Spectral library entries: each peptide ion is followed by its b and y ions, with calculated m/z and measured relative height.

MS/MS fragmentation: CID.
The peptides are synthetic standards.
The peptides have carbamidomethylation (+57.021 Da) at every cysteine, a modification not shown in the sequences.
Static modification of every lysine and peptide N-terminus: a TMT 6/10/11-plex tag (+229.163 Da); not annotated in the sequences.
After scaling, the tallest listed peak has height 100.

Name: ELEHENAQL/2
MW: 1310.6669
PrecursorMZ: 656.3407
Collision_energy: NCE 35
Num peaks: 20
260.160 3 y2
331.198 1 y3
359.213 2 b1
369.703 4 b4++
420.696 1 y7++
434.224 10 b5++
445.241 2 y4
472.297 2 b2
477.238 4 y8++
491.246 28 b6++
526.764 49 b7++
574.283 2 y5
590.793 100 b8++
601.339 11 b3
711.342 4 y6
738.398 14 b4
867.441 13 b5
953.469 1 y8
981.484 5 b6
1052.521 15 b7

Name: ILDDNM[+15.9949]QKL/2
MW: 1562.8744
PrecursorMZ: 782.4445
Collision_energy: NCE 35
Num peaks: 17
343.254 22 b1
382.731 2 y4++
456.338 15 b2
489.360 12 y2
554.779 20 y7++
571.365 100 b3
617.418 10 y3
686.392 85 b4
716.897 54 b8++
764.454 37 y4
800.435 10 b5
878.497 49 y5
947.471 5 b6
993.524 54 y6
1075.529 5 b7
1108.551 15 y7
1221.635 20 y8

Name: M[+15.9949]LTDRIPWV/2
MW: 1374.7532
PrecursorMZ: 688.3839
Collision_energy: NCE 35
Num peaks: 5
401.218 25 y3
431.736 25 b5++
629.844 50 b8++
670.404 100 y5
706.364 25 b4

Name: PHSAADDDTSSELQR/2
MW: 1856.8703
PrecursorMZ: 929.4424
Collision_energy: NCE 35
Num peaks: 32
416.262 10 y3
462.225 1 b7++
464.282 17 b2
519.738 4 b8++
545.304 2 y4
551.314 14 b3
570.262 3 b9++
613.778 2 b10++
622.351 17 b4
632.336 3 y5
654.289 6 y12++
693.388 16 b5
719.368 5 y6
721.815 5 b12++
778.357 3 b13++
808.415 65 b6
820.416 100 y7
842.387 5 b14++
923.442 1 b7
935.443 20 y8
1038.469 64 b8
1050.470 52 y9
1139.517 3 b9
1165.497 13 y10
1226.549 2 b10
1236.534 17 y11
1307.571 16 y12
1394.603 20 y13
1442.623 9 b12
1531.662 5 y14
1555.707 4 b13
1683.766 10 b14

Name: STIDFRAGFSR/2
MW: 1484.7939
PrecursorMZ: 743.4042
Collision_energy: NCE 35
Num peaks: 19
317.202 2 b1
418.250 3 b2
420.727 5 y7++
466.241 2 y4
475.269 2 b6++
531.334 4 b3
537.278 6 y5
585.307 2 y10++
612.832 4 b9++
646.361 100 b4
656.348 15 b10++
693.379 2 y6
793.429 2 b5
840.448 58 y7
949.530 3 b6
955.474 3 y8
1068.558 1 y9
1169.606 1 y10
1311.689 5 b10

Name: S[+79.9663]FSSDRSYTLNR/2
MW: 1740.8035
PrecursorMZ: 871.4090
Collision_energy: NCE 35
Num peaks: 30
289.162 5 y2
377.198 5 y6++
397.169 8 b1
402.246 4 y3
455.249 4 y7++
495.218 2 b6++
503.294 5 y4
512.762 1 y8++
544.237 16 b2
556.278 5 y9++
599.794 4 y10++
620.266 16 b8++
631.269 1 b3
666.357 11 y5
673.328 9 y11++
718.301 11 b4
727.332 4 b10++
753.389 79 y6
784.353 17 b11++
833.328 88 b5
909.490 100 y7
989.429 16 b6
1024.517 6 y8
1076.461 7 b7
1111.549 5 y9
1198.581 24 y10
1239.524 9 b8
1340.572 7 b9
1345.650 8 y11
1567.699 3 b11

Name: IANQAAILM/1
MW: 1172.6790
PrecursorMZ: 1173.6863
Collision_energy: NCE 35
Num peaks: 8
343.254 1 b1
414.291 3 b2
528.334 5 b3
656.393 16 b4
727.430 27 b5
798.467 63 b6
911.551 100 b7
1024.635 76 b8

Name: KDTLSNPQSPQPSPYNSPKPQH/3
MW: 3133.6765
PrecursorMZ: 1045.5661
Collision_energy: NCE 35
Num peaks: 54
351.731 4 b2++
381.188 9 y3
418.253 2 y5++
461.769 3 y6++
502.313 7 b5++
518.790 3 y7++
559.335 21 b6++
587.428 8 b1
600.322 2 y8++
607.861 5 b7++
648.849 23 y9++
671.890 40 b8++
692.365 5 y10++
702.455 23 b2
715.406 62 b9++
738.446 5 y4
740.891 100 y11++
763.933 6 b10++
803.503 7 b3
804.920 5 y12++
827.962 97 b11++
835.499 49 y5
853.447 79 y13++
876.488 4 b12++
896.963 44 y14++
916.587 16 b4
920.004 41 b13++
922.531 31 y6
960.992 4 y15++
968.531 2 b14++
1003.619 15 b5
1009.518 74 y16++
1066.540 2 y17++
1107.084 20 b16++
1110.056 2 y18++
1117.662 85 b6
1150.600 15 b17++
1199.637 6 y8
1214.714 2 b7
1217.122 6 y20++
1274.635 3 y21++
1296.690 48 y9
1342.773 44 b8
1377.755 37 b19++
1383.722 9 y10
1429.805 46 b9
1480.775 69 y11
1490.311 10 b21++
1526.858 1 b10
1654.917 39 b11
1705.886 24 y13
1792.918 3 y14
1839.001 6 b13
1936.054 3 b14

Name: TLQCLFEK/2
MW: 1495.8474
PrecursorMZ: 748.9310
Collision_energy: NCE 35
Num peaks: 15
331.218 50 b1
376.276 88 y1
444.302 44 b2
463.254 1 y5++
505.318 56 y2
572.361 73 b3
652.387 88 y3
732.391 41 b4
765.471 47 y4
845.475 58 b5
925.501 98 y5
992.544 61 b6
1053.560 73 y6
1121.586 100 b7
1166.644 75 y7

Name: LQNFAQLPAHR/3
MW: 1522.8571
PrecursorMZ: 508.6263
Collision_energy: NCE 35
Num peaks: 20
175.119 2 y1
240.638 13 y4++
297.180 5 y5++
312.178 2 y2
343.254 1 b1
361.209 4 y6++
383.215 5 y3
396.727 4 y7++
470.262 2 y8++
471.313 6 b2
480.268 100 y4
585.356 27 b3
593.352 17 y5
675.380 6 b10++
721.410 24 y6
732.424 21 b4
792.448 7 y7
803.461 11 b5
931.520 19 b6
1044.604 6 b7

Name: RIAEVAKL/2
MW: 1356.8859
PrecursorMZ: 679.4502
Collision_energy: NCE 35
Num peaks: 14
386.271 27 b1
435.274 1 b6++
489.360 15 y2
499.355 7 b2
560.397 17 y3
570.393 10 b3
613.903 100 b7++
659.465 51 y4
699.435 34 b4
788.508 8 y5
798.503 8 b5
859.545 19 y6
869.541 10 b6
972.629 46 y7